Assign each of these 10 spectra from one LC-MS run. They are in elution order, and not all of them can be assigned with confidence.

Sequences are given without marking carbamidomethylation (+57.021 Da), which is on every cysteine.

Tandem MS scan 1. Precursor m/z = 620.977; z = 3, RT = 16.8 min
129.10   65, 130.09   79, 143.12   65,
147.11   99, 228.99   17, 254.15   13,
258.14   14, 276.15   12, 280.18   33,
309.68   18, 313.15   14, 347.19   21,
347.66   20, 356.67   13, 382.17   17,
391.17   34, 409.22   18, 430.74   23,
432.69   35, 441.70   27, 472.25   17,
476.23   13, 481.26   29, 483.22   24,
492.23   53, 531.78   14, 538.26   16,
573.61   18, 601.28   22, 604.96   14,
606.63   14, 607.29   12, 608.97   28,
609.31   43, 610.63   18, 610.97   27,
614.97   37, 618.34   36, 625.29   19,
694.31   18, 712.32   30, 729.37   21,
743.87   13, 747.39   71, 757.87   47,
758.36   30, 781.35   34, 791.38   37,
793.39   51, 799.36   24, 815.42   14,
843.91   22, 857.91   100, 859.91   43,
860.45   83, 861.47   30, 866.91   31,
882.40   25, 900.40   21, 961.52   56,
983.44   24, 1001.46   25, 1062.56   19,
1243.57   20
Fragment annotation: 147.11 y1 +K, 276.15 y2 +E, 347.19 y3 +A, 476.23 y4 +E, 618.34 y5 +K[Methyl], 309.68 y5²⁺, 747.39 y6 +E, 430.74 y7²⁺ +L, 961.52 y8 +T, 481.26 y8²⁺, 1062.56 y9 +T, 531.78 y9²⁺, 791.38 y14²⁺, 859.91 y15²⁺ +H, 573.61 y15³⁺, 280.18 b2 +K[Methyl]H, 409.22 b3 +E, 538.26 b4 +E, 625.29 b5 +S, 313.15 b5²⁺, 712.32 b6 +S, 356.67 b6²⁺, 799.36 b7 +S, 900.40 b8 +T, 1001.46 b9 +T, 1243.57 b11 +LE, 757.87 b13²⁺ +K[Methyl]E, 793.39 b14²⁺ +A, 857.91 b15²⁺ +E, 129.10 y1-H2O, 130.09 y1-NH3, 258.14 y2-H2O, 729.37 y6-H2O, 607.29 b5-H2O, 694.31 b6-H2O, 347.66 b6-H2O²⁺, 781.35 b7-H2O, 391.17 b7-H2O²⁺, 882.40 b8-H2O, 441.70 b8-H2O²⁺, 983.44 b9-H2O, 492.23 b9-H2O²⁺, 614.97 precursor-H2O³⁺
Likeliest peptide: K[Methyl]HEESSSTTLEK[Methyl]EAEK
ID confidence: 85%
Modifications: methylation on K1 and methylation on K12
Formula: C77H129N21O32
Calculated monoisotopic mass: 1859.9113 Da

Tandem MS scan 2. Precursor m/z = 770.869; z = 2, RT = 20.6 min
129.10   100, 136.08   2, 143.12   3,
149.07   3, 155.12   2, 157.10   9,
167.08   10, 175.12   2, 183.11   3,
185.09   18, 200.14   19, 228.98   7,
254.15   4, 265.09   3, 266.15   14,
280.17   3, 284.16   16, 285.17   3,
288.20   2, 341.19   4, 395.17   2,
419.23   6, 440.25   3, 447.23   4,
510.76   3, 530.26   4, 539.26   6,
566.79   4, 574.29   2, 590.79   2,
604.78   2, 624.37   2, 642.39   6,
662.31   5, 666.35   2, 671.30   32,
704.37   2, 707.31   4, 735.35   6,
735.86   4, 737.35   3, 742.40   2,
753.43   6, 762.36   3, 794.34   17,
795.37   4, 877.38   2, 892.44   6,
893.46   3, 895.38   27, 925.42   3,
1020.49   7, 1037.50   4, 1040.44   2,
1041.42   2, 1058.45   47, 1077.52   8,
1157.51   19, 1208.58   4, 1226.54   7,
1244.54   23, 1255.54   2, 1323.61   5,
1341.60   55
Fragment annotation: 265.09 y2 +MD, 794.34 y7, 895.38 y8 +T, 1058.45 y9 +Y, 1157.51 y10 +V, 1244.54 y11 +S, 1341.60 y12 +P, 671.30 y12²⁺, 735.35 y13²⁺ +K, 200.14 b2 +AK, 1040.44 y9-H2O, 1041.42 y9-NH3, 1226.54 y11-H2O, 183.11 b2-NH3, 280.17 b3-NH3, 762.36 precursor-NH3²⁺, 157.10 internal PS-CO, 167.08 internal PS-H2O, 185.09 internal PS, 266.15 internal PSV-H2O, 284.16 internal PSV, 447.23 internal PSVY, 136.08 immonium Y
Likeliest peptide: AKPSVYTSK[Methyl]DQGMD
ID confidence: 50%
Other candidates: AKPSVYTSKD[Methyl]QGMD (35%)

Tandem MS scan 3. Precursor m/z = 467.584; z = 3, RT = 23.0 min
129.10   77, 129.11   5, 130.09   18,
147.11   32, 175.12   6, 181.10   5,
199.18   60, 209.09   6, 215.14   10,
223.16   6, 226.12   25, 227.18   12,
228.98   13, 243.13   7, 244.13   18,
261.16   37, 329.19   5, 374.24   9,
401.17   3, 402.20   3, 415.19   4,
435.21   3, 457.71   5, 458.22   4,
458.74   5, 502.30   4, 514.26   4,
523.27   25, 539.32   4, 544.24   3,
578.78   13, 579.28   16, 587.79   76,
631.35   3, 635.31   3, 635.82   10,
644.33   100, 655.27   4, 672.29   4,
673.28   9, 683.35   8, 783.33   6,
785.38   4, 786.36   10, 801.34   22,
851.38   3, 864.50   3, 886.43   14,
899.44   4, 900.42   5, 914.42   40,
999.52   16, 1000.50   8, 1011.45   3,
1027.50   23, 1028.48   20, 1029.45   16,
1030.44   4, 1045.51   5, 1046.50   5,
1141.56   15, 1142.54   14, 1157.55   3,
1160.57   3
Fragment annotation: nothing assigned
Likeliest peptide: no confident match

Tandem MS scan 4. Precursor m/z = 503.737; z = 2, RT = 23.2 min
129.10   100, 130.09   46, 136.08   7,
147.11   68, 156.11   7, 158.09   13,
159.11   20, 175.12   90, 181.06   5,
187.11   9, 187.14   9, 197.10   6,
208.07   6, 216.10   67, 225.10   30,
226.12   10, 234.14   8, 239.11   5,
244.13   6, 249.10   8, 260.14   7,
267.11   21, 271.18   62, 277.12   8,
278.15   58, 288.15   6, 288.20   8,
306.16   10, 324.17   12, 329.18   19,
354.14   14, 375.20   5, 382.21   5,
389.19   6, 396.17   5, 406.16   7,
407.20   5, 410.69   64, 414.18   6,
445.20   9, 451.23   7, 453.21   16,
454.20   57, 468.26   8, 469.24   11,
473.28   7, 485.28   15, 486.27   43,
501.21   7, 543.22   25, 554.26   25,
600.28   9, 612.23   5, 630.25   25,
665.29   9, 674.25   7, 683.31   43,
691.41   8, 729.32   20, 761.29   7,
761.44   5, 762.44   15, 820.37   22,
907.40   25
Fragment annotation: 147.11 y1 +K, 278.15 y2 +M, 407.20 y3 +E, 554.26 y4 +F, 683.31 y5 +E, 820.37 y6 +H, 410.69 y6²⁺, 907.40 y7 +S, 454.20 y7²⁺, 187.11 b2 +VS, 324.17 b3 +H, 453.21 b4 +E, 600.28 b5 +F, 729.32 b6 +E, 129.10 y1-H2O, 130.09 y1-NH3, 260.14 y2-H2O, 389.19 y3-H2O, 665.29 y5-H2O, 445.20 y7-H2O²⁺, 306.16 b3-H2O, 159.11 a2, 197.10 internal SH-CO, 225.10 internal SH, 239.11 internal HE-CO, 249.10 internal HE-H2O, 267.11 internal HE, 277.12 internal EF, 354.14 internal SHE, 396.17 internal HEF-H2O, 406.16 internal EFE, 414.18 internal HEF, 501.21 internal SHEF, 543.22 internal HEFE
Likeliest peptide: VSHEFEMK
ID confidence: 99%
Modifications: none
Formula: C44H67N11O14S
Calculated monoisotopic mass: 1005.4590 Da

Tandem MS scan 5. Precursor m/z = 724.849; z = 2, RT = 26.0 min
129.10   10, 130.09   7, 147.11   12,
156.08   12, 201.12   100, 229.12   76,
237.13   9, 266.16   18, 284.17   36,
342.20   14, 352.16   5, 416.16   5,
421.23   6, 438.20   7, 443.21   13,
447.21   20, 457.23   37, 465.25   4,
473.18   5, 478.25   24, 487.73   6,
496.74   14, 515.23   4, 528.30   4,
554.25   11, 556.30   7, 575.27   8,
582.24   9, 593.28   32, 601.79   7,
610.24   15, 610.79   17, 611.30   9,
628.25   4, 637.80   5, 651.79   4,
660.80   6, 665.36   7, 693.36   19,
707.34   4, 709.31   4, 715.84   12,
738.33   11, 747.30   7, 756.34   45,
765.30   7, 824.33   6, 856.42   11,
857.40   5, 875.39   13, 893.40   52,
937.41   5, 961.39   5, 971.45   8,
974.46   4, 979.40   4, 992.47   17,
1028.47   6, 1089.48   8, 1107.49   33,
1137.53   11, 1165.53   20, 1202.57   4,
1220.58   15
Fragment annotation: 147.11 y1 +K, 284.17 y2 +H, 421.23 y3 +H, 478.25 y4 +G, 593.28 y5 +N[Deamidated], 756.34 y6 +Y, 893.40 y7 +H, 447.21 y7²⁺, 992.47 y8 +V, 496.74 y8²⁺, 1107.49 y9 +D, 554.25 y9²⁺, 1220.58 y10 +I, 610.79 y10²⁺, 229.12 b2 +DI, 342.20 b3 +I, 457.23 b4 +D, 556.30 b5 +V, 693.36 b6 +H, 856.42 b7 +Y, 971.45 b8 +N[Deamidated], 1028.47 b9 +G, 1165.53 b10 +H, 651.79 b11²⁺ +H, 129.10 y1-H2O, 130.09 y1-NH3, 266.16 y2-H2O, 1089.48 y9-H2O, 1202.57 y10-H2O, 601.79 y10-H2O²⁺, 201.12 a2, 528.30 a5, 665.36 a6, 1137.53 a10, 715.84 precursor-H2O²⁺, 237.13 internal VH, 352.16 internal DVH, 416.16 internal HYN[Deamidated], 473.18 internal HYN[Deamidated]G, 515.23 internal DVHY
Likeliest peptide: DIIDVHYN[Deamidated]GHHK
ID confidence: 99%
Modifications: deamidation on N8
Formula: C64H93N19O20
Calculated monoisotopic mass: 1447.6844 Da

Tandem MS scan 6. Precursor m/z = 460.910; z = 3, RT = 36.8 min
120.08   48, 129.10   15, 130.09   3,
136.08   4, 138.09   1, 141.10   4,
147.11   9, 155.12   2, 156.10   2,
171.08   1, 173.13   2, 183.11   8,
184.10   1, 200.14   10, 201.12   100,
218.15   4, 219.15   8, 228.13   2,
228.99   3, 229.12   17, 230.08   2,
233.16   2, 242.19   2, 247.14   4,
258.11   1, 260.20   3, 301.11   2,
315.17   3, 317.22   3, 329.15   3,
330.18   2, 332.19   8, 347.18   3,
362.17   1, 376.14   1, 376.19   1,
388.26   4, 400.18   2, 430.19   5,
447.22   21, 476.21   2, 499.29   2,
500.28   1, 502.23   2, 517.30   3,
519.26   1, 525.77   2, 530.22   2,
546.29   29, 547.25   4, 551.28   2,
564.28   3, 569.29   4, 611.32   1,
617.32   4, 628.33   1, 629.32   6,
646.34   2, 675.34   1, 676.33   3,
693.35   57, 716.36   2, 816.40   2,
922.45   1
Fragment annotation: 147.11 y1 +K, 260.20 y2 +I, 317.22 y3 +G, 388.26 y4 +A, 517.30 y5 +E, 646.34 y6 +E, 922.45 y8 +EF, 525.77 y9²⁺ +K, 129.10 y1-H2O, 130.09 y1-NH3, 242.19 y2-H2O, 499.29 y5-H2O, 628.33 y6-H2O, 617.32 y11-NH3²⁺, 569.29 b5-H2O, 716.36 b6-H2O, 258.11 internal EAG, 120.08 immonium F
Likeliest peptide: ESLKEFEEAGIK isolated at M+1
ID confidence: 99%
Modifications: none
Formula: C61H98N14O22
Calculated monoisotopic mass: 1378.6980 Da

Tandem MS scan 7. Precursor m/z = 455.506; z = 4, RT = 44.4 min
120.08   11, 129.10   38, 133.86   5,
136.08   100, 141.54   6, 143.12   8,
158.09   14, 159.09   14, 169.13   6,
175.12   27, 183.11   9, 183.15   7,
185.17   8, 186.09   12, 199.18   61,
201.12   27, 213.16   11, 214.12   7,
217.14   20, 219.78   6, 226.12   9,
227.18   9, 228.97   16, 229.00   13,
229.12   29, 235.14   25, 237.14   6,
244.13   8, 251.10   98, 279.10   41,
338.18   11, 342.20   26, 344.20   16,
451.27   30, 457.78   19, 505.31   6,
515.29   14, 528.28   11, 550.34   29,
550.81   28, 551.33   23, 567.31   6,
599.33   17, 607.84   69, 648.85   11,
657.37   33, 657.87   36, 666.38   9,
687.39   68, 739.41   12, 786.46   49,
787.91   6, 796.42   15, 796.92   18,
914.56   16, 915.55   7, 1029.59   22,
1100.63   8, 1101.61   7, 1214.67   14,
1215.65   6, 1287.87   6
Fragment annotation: 175.12 y1 +R, 338.18 y2 +Y, 451.27 y3 +L, 550.34 y4 +V, 687.39 y5 +H, 344.20 y5²⁺, 786.46 y6 +V, 914.56 y7 +K, 457.78 y7²⁺, 1029.59 y8 +D, 515.29 y8²⁺, 1100.63 y9 +A, 550.81 y9²⁺, 1214.67 y10 +N, 607.84 y10²⁺, 657.37 y11²⁺ +V, 796.42 y13²⁺ +DY, 227.18 b2 +IL, 342.20 b3 +D, 158.09 y1-NH3, 599.33 y10-NH3²⁺, 648.85 y11-NH3²⁺, 787.91 y13-NH3²⁺, 199.18 a2, 185.17 internal VL-CO, 186.09 internal NA, 201.12 internal LD-CO, 213.16 internal VL, 214.12 internal VN, 229.12 internal LD, 237.14 internal VH, 244.13 internal DK, 251.10 internal DY-CO, 279.10 internal DY, 136.08 immonium Y, 657.87 y11²⁺ 13C, 796.92 y13²⁺ 13C
Likeliest peptide: ILDYVNADKVHVLYR isolated at M+1
ID confidence: 99%
Modifications: none
Formula: C84H132N22O23
Calculated monoisotopic mass: 1816.9836 Da

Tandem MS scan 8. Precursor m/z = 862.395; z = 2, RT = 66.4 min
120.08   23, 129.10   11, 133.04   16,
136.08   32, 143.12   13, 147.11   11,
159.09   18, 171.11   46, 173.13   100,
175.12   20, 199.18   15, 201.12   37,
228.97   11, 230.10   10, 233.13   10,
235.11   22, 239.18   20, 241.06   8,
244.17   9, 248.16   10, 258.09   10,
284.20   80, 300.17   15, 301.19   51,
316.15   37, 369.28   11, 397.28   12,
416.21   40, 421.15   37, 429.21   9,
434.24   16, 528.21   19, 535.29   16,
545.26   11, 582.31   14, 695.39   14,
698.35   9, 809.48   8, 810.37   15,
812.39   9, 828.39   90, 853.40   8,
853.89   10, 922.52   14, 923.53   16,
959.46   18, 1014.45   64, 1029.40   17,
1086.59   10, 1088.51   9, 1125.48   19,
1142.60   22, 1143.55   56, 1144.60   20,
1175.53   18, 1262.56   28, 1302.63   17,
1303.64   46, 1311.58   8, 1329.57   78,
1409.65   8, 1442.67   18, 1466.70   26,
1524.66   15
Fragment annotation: 175.12 y1 +R, 582.31 y4 +YMI, 695.39 y5 +I, 922.52 y7 +NI, 1142.60 y9 +GY, 1302.63 y10 +C, 258.09 b2 +CP, 421.15 b3 +Y, 133.04 a1, 230.10 a2, 136.08 immonium Y, 923.53 y7 13C, 1303.64 y10 13C
Likeliest peptide: CPYCGYNIIYMIR isolated at M+1
ID confidence: 90%
Modifications: only the fixed ones
Formula: C77H115N19O20S3
Calculated monoisotopic mass: 1721.7728 Da

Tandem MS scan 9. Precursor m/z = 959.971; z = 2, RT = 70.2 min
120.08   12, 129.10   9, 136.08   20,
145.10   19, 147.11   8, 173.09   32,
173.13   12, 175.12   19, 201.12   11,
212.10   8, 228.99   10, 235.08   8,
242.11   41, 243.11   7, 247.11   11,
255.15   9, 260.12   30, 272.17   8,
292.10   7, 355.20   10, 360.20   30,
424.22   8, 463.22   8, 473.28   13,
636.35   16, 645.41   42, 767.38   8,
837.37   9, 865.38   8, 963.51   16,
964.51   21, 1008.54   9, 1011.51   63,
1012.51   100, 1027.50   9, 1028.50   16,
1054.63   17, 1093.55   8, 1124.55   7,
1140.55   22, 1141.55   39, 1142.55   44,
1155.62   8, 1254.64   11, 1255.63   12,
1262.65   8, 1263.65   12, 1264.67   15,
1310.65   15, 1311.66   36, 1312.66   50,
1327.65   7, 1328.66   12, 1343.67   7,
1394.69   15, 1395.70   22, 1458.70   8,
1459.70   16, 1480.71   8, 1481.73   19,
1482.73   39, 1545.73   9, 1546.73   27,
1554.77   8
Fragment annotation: 175.12 y1 +R, 360.20 y4 +GGA, 473.28 y5 +I, 636.35 y6 +Y, 767.38 y7 +M, 1011.51 y9 +PF, 1140.55 y10 +E, 1310.65 y12 +GL, 173.09 b2 +TA, 260.12 b3 +S, 242.11 b3-H2O, 355.20 b4-H2O, 145.10 a2, 292.10 internal SM[Oxidation]G, 120.08 immonium F, 136.08 immonium Y, 1012.51 y9 13C, 1141.55 y10 13C, 1142.55 y10 13C2, 1311.66 y12 13C, 1312.66 y12 13C2
Likeliest peptide: TASISM[Oxidation]GLEPFMYIGGAR isolated at M+2
ID confidence: 99%
Modifications: oxidation on M6
Formula: C84H133N21O26S2
Calculated monoisotopic mass: 1915.9172 Da

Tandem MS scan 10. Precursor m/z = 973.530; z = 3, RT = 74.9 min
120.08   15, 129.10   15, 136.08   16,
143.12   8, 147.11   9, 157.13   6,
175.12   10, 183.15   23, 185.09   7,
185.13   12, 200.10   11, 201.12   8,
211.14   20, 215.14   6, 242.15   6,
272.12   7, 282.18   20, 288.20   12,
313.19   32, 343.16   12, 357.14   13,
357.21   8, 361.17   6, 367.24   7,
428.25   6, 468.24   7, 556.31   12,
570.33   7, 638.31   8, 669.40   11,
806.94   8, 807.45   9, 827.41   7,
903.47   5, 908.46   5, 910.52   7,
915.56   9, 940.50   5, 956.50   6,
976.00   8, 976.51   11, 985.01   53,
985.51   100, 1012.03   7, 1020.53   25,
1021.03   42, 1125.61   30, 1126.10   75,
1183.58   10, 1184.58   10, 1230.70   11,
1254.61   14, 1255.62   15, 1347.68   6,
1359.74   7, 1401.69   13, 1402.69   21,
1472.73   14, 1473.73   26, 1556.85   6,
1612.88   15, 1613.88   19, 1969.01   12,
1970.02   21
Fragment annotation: 147.11 y1 +K, 915.56 y8, 1230.70 y11 +SID, 1359.74 y12 +E, 1612.88 y15 +GPV, 806.94 y15²⁺, 1969.01 y19, 985.01 y19²⁺, 1020.53 y20²⁺ +A, 185.13 b2 +IA, 313.19 b3 +Q, 570.33 b6 +LSG, 669.40 b7 +V, 129.10 y1-H2O, 976.00 y19-H2O²⁺, 157.13 a2, 282.18 internal PIA, 357.14 internal PGSD, 357.21 internal LSGV, 367.24 internal GVPI, 807.45 y15²⁺ 13C, 976.51 y19-H2O²⁺ 13C, 985.51 y19²⁺ 13C, 1021.03 y20²⁺ 13C, 1613.88 y15 13C, 1970.02 y19 13C
Likeliest peptide: IAQLSGVPIAPGSDGPVESIDEALK[Methyl]LAEK
ID confidence: 20%
Other candidates: IAQLSGVPIAPGSDGPVESIDE[Methyl]ALKLAEK (5%); IAQLSGVPIAPGSDGPVESIDEALKLAE[Methyl]K (5%)

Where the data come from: Sample details: organism: Metallosphaera javensis and Candidatus Micrarchaeota ARM-1; material: whole cells; treatment: co-culture with symbiont ARM-1. Digestion was done with trypsin. Fragment spectra were generated by HCD and measured on Orbitrap Exploris 480.